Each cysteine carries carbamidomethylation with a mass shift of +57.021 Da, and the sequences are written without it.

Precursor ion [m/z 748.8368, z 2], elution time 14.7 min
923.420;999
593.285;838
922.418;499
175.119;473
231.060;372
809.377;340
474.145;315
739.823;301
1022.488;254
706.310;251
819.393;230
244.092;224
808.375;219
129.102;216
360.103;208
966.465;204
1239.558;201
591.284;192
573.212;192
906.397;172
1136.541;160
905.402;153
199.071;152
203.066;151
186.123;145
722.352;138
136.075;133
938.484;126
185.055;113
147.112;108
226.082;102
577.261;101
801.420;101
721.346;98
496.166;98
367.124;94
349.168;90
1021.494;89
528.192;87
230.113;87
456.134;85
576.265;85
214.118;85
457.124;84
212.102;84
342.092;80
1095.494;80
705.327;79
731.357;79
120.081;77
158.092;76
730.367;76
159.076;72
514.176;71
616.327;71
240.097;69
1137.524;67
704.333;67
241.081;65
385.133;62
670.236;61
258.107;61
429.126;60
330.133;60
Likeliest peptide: QEGSEFLDNQSSR
Confidence: very strong
PTMs: none
Precursor error: +3.4 ppm
Bonds covered: 7 of 12
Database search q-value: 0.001
Order not shown by the fragments: Q1-E2, G3-S4, N9-S12
Fragment annotation: 120.081 -> Imm-F, 158.092 -> y1-NH3, 175.119 -> y1, 230.113 -> a2, 240.097 -> b2-H2O, 241.081 -> b2-NH3, 258.107 -> b2, 385.133 -> b4-NH3, 514.176 -> b5-NH3, 591.284 -> y5, 706.310 -> y6, 739.823 -> precursor-H2O++, 819.393 -> y7, 966.465 -> y8, 1095.494 -> y9, 1239.558 -> y11

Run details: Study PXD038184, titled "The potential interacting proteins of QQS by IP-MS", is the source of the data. Sample origin: Arabidopsis thaliana. Digestion was done with trypsin. Fragment spectra were generated by HCD and measured on LTQ.